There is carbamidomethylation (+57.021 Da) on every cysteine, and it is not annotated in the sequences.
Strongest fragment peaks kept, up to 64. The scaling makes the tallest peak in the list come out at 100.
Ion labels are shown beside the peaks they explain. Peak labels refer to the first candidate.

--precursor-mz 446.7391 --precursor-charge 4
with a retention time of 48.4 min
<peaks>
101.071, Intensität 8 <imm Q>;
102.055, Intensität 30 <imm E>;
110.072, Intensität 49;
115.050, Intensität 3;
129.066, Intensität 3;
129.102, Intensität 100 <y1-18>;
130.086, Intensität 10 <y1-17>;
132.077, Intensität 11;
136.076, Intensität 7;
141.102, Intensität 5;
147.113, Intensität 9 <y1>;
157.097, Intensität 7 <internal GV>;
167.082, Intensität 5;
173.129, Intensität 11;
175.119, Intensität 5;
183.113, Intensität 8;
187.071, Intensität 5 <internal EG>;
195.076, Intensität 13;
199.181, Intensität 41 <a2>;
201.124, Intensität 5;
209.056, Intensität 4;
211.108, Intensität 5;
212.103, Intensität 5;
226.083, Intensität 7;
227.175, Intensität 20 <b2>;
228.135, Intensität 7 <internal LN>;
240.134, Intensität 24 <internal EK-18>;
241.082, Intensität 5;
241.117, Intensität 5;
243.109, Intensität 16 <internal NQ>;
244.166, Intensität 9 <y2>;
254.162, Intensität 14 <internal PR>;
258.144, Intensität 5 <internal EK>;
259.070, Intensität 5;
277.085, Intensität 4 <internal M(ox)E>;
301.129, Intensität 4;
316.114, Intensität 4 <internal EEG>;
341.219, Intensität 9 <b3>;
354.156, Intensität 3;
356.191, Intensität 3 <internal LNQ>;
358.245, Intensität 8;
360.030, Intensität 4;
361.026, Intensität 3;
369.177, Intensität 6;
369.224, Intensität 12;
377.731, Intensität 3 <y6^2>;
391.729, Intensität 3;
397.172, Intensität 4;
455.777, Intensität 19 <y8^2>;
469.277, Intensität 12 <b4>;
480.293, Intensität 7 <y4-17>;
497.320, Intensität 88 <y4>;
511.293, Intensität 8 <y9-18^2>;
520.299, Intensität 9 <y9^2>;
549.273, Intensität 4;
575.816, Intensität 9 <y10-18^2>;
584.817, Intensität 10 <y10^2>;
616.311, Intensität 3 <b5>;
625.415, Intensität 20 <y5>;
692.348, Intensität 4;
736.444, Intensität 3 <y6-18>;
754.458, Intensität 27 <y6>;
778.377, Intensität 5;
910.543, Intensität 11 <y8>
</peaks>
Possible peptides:
1. ILNQM(ox)EEGVEKPRPK	0.99
PTMs: oxidation on M5
Elemental formula: C76H130N22O25S
Monoisotopic mass: 1782.9298 Da
Precursor mass error: -1.4 ppm
Matched intensity: 72%
Cleavages seen: 11 of 14
Organism: Bordetella bronchiseptica
Stretches of unproven order: G8-V9, P12-R13

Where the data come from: Source species: Bordetella bronchiseptica. Experimental condition: material: cells; medium: Stainer-Scholte medium. Proteolysis was carried out with trypsin. The instrument in this experiment was Q Exactive.